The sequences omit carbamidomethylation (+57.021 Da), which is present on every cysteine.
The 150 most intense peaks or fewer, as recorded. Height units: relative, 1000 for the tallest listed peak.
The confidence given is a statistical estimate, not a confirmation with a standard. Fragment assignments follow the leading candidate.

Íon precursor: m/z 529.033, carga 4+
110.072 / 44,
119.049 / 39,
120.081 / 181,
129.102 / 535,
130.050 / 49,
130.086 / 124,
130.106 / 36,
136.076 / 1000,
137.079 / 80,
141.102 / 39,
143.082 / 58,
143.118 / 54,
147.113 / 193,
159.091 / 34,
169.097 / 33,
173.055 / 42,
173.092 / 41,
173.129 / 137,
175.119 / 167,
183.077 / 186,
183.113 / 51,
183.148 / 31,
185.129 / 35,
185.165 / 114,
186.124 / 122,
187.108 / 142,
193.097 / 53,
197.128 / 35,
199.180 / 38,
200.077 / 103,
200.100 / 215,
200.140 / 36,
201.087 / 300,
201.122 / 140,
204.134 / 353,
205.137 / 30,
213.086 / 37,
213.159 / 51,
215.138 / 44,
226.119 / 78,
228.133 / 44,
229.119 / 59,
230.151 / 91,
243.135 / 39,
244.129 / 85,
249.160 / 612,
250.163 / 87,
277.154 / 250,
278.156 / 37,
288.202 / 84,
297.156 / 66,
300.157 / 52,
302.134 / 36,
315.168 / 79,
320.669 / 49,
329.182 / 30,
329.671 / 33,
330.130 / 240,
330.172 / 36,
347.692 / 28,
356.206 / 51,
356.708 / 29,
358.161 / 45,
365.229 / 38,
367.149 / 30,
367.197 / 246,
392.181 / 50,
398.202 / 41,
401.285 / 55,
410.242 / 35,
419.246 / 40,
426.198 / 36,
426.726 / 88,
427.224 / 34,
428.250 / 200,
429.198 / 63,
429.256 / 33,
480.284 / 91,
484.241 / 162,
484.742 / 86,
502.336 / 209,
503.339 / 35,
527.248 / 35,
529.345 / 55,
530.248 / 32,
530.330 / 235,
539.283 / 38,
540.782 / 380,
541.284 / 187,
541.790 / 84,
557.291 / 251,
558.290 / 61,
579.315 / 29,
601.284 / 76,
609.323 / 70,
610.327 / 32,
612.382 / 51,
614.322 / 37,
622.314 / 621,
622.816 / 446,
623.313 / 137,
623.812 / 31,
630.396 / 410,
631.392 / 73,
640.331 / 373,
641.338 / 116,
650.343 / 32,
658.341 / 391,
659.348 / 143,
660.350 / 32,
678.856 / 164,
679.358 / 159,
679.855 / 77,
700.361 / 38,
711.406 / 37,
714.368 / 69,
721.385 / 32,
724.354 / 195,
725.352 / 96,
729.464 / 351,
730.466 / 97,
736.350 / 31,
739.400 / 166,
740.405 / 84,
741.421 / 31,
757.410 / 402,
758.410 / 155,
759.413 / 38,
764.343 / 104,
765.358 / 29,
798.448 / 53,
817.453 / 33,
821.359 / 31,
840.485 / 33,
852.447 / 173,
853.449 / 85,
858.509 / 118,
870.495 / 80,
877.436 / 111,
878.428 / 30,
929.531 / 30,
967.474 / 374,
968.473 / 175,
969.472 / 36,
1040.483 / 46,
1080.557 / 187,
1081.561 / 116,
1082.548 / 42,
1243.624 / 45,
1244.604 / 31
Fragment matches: 147.113 = y1 | 204.134 = y2 | 367.197 = y3 | 480.284 = y4 | 609.323 = y5 | 724.354 = y6 | 852.447 = y7 | 426.726 = y7(2+) | 967.474 = y8 | 484.241 = y8(2+) | 1080.557 = y9 | 540.782 = y9(2+) | 1243.624 = y10 | 622.314 = y10(2+) | 678.856 = y11(2+) | 186.124 = b2 | 315.168 = b3 | 428.250 = b4 | 557.291 = b5 | 658.341 = b6 | 329.671 = b6(2+) | 757.410 = b7 | 870.495 = b8 | 129.102 = y1-H2O | 130.086 = y1-NH3 | 187.108 = y2-NH3 | 169.097 = b2-NH3 | 297.156 = b3-H2O | 410.242 = b4-H2O | 539.283 = b5-H2O | 640.331 = b6-H2O | 320.669 = b6-H2O(2+) | 739.400 = b7-H2O | 173.129 = internal TV-CO | 183.113 = internal TV-H2O | 185.165 = internal VI-CO | 201.122 = internal TV | 213.159 = internal VI | 215.138 = internal EL-CO | 229.119 = internal LD | 243.135 = internal EL | 244.129 = internal DK | 249.160 = internal IY-CO | 277.154 = internal IY | 300.157 = internal GEL | 358.161 = internal DEL | 392.181 = internal YLD | 429.198 = internal GELE | 136.076 = Y immonium | 130.106 = y1-H2O M+1 | 137.079 = Y immonium M+1 | 205.137 = y2 M+1 | 250.163 = internal IY-CO M+1 | 278.156 = internal IY M+1 | 427.224 = y7(2+) M+1 | 429.256 = b4 M+1 | 484.742 = y8(2+) M+1 | 541.284 = y9(2+) M+1 | 541.790 = y9(2+) M+2 | 558.290 = b5 M+1 | 610.327 = y5 M+1 | 622.816 = y10(2+) M+1 | 623.313 = y10(2+) M+2 | 623.812 = y10(2+) M+3 | 641.338 = b6-H2O M+1 | 659.348 = b6 M+1 | 660.350 = b6 M+2 | 679.358 = y11(2+) M+1 | 679.855 = y11(2+) M+2 | 725.352 = y6 M+1 | 740.405 = b7-H2O M+1 | 758.410 = b7 M+1 | 759.413 = b7 M+2 | 853.449 = y7 M+1 | 968.473 = y8 M+1 | 969.472 = y8 M+2 | 1081.561 = y9 M+1
Peptide matches:
1. KGELETVIYLDKDELYGK | 99%
Formula: C96H153N21O32; Calculated mass: 2112.0991 Da; Share of listed intensity explained: 69%; Bonds covered: 16 of 17; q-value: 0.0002

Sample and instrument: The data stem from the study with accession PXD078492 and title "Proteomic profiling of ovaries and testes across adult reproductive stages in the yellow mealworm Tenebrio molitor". The analysed material came from Tenebrio molitor. Experimental condition: material: ovary; time: 1 days post-eclosion. Digestion protease: trypsin. Fragmentation: HCD; instrument: Q Exactive HF.